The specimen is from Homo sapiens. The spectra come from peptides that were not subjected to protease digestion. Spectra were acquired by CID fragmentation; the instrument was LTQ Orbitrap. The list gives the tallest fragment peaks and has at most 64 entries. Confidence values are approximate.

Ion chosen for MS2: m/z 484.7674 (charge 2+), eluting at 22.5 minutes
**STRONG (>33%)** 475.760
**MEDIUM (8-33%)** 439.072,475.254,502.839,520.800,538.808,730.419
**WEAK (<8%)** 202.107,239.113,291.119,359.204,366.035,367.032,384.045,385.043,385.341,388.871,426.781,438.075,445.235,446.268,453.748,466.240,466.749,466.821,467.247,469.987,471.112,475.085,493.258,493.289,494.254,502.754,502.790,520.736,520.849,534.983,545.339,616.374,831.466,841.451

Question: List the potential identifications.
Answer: HTNAVATVR [0.98]

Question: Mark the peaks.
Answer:
m/z 446.27: y4
m/z 545.34: y5
m/z 616.37: y6
m/z 730.42: y7
m/z 831.47: y8
m/z 239.11: b2
m/z 475.76: precursor-H2O++

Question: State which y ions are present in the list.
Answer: y4, y5, y6, y7 and y8.

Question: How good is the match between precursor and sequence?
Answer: Compared with the calculated m/z (484.7672), the error amounts to +0.3 ppm.

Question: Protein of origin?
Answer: Pleiotropic regulator 1 (PLRG1, O43660), residues 329 to 337.

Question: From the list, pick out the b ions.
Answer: b2.